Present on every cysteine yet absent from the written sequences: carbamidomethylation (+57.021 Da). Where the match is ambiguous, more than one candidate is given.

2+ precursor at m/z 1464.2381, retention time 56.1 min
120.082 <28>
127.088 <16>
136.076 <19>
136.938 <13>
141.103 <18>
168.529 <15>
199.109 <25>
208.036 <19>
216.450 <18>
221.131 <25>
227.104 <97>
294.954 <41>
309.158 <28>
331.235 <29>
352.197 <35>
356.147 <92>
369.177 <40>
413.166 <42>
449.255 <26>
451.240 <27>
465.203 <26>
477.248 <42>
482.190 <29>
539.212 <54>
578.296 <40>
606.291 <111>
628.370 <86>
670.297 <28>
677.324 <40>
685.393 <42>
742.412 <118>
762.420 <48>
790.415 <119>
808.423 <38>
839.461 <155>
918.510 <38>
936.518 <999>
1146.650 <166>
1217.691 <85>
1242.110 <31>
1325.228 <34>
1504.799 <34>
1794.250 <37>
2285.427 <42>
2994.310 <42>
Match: TFASGPEEGLSYLAASEAPLPPGGPAEAIK
How sure: 90%
PTMs: none; Molecular formula: C132H203N31O44; Monoisotopic mass: 2926.4600 Da; Matched intensity: 70%; From protein: Archaemetzincin-1 (AMZ1, Q400G9); Residues: 376-405; Species: Homo sapiens
Marked peaks: Imm-F = 120.08; Imm-Y = 136.08; int. PE-CO = 199.11; a2 = 221.13; int. PE = 227.10; int. PPGG = 309.16; y3 = 331.24; int. PEE = 356.15; int. PAEA = 369.18; int. GPEE = 413.17; int. PPGGPA = 477.25; y6 = 628.37; y7 = 685.39; y8 = 742.41; y9 = 839.46; y10-H2O = 918.51; y10 = 936.52; y12 = 1146.65; y13 = 1217.69; y16 = 1504.80

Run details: Source species: Homo sapiens. Fragmentation mode: HCD.